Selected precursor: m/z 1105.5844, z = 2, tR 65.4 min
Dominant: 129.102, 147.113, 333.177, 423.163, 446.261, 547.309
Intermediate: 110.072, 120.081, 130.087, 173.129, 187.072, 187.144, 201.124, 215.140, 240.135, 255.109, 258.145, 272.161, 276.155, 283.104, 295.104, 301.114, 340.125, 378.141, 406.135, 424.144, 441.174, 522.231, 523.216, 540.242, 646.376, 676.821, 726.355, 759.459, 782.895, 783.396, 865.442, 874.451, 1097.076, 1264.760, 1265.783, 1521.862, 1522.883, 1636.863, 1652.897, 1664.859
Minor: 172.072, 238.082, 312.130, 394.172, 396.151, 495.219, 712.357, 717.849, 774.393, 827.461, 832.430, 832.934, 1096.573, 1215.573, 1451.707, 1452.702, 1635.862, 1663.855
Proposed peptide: EGNGTVMGAEIRHVLVTLGEK
Confidence: 0.99
Alternative assignments: none close
PTMs: none | Formula: C94H160N28O31S | Precursor mass error: +0.8 ppm | Explained intensity: 75% | Protein match: Myosin light polypeptide 6 (Myl6, Q60605)
Fragment assignments: 147.113 -> y1, 276.155 -> y2, 333.177 -> y3, 446.261 -> y4, 547.309 -> y5, 646.376 -> y6, 759.459 -> y7, 1264.760 -> y11, 1521.862 -> y14, 1652.897 -> y15, 187.072 -> b2, 301.114 -> b3, 1215.573 -> b12, 676.821 -> b13^2, 1451.707 -> b14, 726.355 -> b14^2, 782.895 -> b15^2, 1663.855 -> b16, 832.430 -> b16^2, 129.102 -> y1-H2O, 130.087 -> y1-NH3, 258.145 -> y2-H2O, 1635.862 -> y15-NH3, 283.104 -> b3-H2O, 340.125 -> b4-H2O, 441.174 -> b5-H2O, 540.242 -> b6-H2O, 717.849 -> b14-NH3^2, 774.393 -> b15-NH3^2, 874.451 -> b17-NH3^2, 1096.573 -> parent-H2O^2, 1097.076 -> parent-NH3^2, 172.072 -> int(GN), 173.129 -> int(TV-CO), 187.144 -> int(TL-CO), 201.124 -> int(TV), 215.140 -> int(TL), 272.161 -> int(TLG), 110.072 -> immonium H, 783.396 -> b15^2 isotope, 832.934 -> b16^2 isotope, 1452.702 -> b14 isotope, 1636.863 -> y15-NH3 isotope, 1664.859 -> b16 isotope

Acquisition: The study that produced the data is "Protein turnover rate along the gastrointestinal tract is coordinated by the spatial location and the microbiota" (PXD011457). The analysed material came from Mus musculus. Sample conditions: treatment: germ-free. Protease used: trypsin. Method used for fragmentation: HCD.